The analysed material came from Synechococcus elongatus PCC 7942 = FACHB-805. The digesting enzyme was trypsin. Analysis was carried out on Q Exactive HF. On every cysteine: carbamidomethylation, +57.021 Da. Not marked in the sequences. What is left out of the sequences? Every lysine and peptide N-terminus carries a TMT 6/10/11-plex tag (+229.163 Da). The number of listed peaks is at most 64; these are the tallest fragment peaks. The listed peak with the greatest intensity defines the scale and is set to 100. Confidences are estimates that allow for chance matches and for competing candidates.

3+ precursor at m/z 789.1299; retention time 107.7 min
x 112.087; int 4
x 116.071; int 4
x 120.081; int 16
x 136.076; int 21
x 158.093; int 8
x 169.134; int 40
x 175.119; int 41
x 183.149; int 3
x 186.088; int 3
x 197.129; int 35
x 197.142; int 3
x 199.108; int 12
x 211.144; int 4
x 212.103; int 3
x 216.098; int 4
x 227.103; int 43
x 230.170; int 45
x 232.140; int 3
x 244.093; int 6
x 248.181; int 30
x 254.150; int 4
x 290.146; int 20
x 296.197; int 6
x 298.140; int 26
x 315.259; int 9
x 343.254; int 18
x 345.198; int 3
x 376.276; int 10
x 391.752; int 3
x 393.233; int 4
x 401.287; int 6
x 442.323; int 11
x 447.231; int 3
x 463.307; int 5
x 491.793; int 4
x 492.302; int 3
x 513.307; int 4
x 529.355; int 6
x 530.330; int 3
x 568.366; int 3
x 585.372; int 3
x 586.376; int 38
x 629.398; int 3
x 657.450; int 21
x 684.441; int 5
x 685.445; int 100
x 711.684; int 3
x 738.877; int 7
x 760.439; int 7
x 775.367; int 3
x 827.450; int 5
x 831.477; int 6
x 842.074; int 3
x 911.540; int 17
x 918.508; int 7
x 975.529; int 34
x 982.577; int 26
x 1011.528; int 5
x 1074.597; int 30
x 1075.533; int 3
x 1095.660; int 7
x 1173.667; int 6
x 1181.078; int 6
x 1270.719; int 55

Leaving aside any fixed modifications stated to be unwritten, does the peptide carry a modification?
No, there is none to report.

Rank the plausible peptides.
IVSGVPEAIPVVGSAMVELLR (0.99)

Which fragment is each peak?
685.445: b5 | 1270.719: y12 | 230.170: tag ion | 227.103: int PE | 175.119: y1 | 169.134: int VP-CO | 586.376: b4 | 197.129: int VP | 975.529: y9 | 1074.597: y10 | 298.140: int PEA | 982.577: b8 | 657.450: a5 | 343.254: b1 | 911.540: b7 | 199.108: int PE-CO | 442.323: b2 | 315.259: a1 | 158.093: y1-NH3 | 1095.660: b9 | 760.439: y6 | 918.508: y8 | 296.197: int PVV | 831.477: y7 | 401.287: y3 | 529.355: b3 | 1173.667: y11 | 513.307: y4-NH3 | 216.098: int GSA | 211.144: int IP | 112.087: imm. R-NH3 | 254.150: int GVP | 183.149: int IP-CO | 629.398: y5 | 568.366: b4-H2O | 530.330: y4

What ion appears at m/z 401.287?
m/z: 401.287 | Ion: y3 | Description: the last 3 residues (LLR), charge 1+

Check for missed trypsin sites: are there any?
No, none.